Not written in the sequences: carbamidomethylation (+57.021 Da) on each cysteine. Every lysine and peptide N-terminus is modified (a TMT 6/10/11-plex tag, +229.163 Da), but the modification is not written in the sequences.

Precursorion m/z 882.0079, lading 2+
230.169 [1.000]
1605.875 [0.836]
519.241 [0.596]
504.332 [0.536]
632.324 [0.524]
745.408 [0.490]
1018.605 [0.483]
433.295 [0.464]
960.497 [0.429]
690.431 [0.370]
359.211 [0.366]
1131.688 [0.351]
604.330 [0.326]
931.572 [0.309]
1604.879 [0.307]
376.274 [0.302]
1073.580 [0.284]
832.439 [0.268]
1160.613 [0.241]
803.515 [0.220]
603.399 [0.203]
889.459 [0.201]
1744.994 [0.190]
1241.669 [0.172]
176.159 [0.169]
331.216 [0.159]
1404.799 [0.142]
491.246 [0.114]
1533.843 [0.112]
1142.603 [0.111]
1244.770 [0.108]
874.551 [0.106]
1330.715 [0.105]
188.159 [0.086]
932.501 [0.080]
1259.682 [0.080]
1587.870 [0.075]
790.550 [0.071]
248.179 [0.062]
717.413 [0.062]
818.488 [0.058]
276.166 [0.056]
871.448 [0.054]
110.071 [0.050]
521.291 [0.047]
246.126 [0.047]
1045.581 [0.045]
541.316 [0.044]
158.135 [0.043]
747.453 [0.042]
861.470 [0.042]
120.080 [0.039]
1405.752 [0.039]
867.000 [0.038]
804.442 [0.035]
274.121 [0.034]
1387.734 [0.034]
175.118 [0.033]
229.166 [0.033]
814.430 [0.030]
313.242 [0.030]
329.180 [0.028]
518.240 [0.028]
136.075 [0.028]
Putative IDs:
1) ECILSGALSVAGK: 99%
Theoretical neutral mass: 1762.0065 Da; Error: -3.0 ppm; Bond coverage: 12 of 12; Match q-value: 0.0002; From protein: Rab GDP dissociation inhibitor (NEMVEDRAFT_v1g163393, A7RW44); Organism: Nematostella vectensis; Precursor neutral mass: 1762.001 Da; Residues the ladder does not order: none
Labelled peaks:
230.169 [1.000] <tag ion>
1605.875 [0.836] <n/a>
519.241 [0.596] <b2>
504.332 [0.536] <y3>
632.324 [0.524] <b3>
745.408 [0.490] <b4>
1018.605 [0.483] <y9>
433.295 [0.464] <y2>
960.497 [0.429] <b7>
690.431 [0.370] <y5>
359.211 [0.366] <b1>
1131.688 [0.351] <y10>
604.330 [0.326] <a3>
931.572 [0.309] <y8>
1604.879 [0.307] <n/a>
376.274 [0.302] <y1>
1073.580 [0.284] <b8>
832.439 [0.268] <b5>
1160.613 [0.241] <b9>
803.515 [0.220] <y6>
603.399 [0.203] <y4>
889.459 [0.201] <b6>
1744.994 [0.190] <n/a>
1241.669 [0.172] <b10-H2O>
176.159 [0.169] <n/a>
331.216 [0.159] <a1>
1404.799 [0.142] <y12>
491.246 [0.114] <a2>
1533.843 [0.112] <n/a>
1142.603 [0.111] <b9-H2O>
1244.770 [0.108] <y11>
874.551 [0.106] <y7>
1330.715 [0.105] <b11>
188.159 [0.086] <n/a>
932.501 [0.080] <a7>
1259.682 [0.080] <b10>
1587.870 [0.075] <n/a>
790.550 [0.071] <n/a>
248.179 [0.062] <n/a>
717.413 [0.062] <a4>
818.488 [0.058] <n/a>
276.166 [0.056] <n/a>
871.448 [0.054] <b6-H2O>
110.071 [0.050] <n/a>
521.291 [0.047] <n/a>
246.126 [0.047] <int(CI-CO)>
1045.581 [0.045] <a8>
541.316 [0.044] <n/a>
158.135 [0.043] <n/a>
747.453 [0.042] <n/a>
861.470 [0.042] <a6>
120.080 [0.039] <n/a>
1405.752 [0.039] <n/a>
867.000 [0.038] <n/a>
804.442 [0.035] <a5>
274.121 [0.034] <int(CI)>
1387.734 [0.034] <b12>
175.118 [0.033] <n/a>
229.166 [0.033] <n/a>
814.430 [0.030] <b5-H2O>
313.242 [0.030] <n/a>
329.180 [0.028] <int(LSGA)>
518.240 [0.028] <n/a>
136.075 [0.028] <n/a>

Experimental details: Sample from Nematostella vectensis. Conditions of this sample: material: decellularized mesoglea (extracellular matrix). The proteins had been digested by trypsin. These spectra were measured on Q Exactive.